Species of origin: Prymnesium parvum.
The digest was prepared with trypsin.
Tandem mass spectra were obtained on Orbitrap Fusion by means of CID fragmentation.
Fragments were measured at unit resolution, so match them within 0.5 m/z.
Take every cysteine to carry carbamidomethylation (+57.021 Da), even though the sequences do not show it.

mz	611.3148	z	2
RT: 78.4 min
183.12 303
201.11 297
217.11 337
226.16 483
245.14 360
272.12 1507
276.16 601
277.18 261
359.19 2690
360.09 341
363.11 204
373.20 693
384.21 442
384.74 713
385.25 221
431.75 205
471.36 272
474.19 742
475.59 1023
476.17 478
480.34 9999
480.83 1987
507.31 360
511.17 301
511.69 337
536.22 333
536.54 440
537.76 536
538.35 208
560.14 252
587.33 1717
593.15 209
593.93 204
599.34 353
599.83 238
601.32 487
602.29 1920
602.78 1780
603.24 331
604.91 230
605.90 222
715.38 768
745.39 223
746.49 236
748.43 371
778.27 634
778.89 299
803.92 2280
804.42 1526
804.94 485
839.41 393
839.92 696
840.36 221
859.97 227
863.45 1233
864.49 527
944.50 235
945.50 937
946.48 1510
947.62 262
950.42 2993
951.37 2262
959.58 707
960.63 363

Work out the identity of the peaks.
[(272.12, "y2 +PR"), (359.19, "y3 +S"), (474.19, "y4 +D"), (587.33, "y5 +L"), (715.38, "y6 +K"), (959.58, "y8 +PF"), (480.34, "y8++"), (507.31, "b4"), (748.43, "b6 +KL"), (863.45, "b7 +D"), (950.42, "b8 +S"), (245.14, "b2-H2O"), (602.29, "parent-H2O++"), (864.49, "b7 M+1"), (951.37, "b8 M+1"), (960.63, "y8 M+1")]

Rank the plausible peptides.
FDPFKLDSPR
Estimated probability: 0.99

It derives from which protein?
Uncharacterized protein (AB1Y20_023029, A0AB34JCP4), residues 152 to 161.

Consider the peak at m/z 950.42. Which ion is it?
Identity of m/z 950.42: b8 - the first 8 residues (FDPFKLDS), charge 1+.

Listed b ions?
b4, b6, b7 and b8.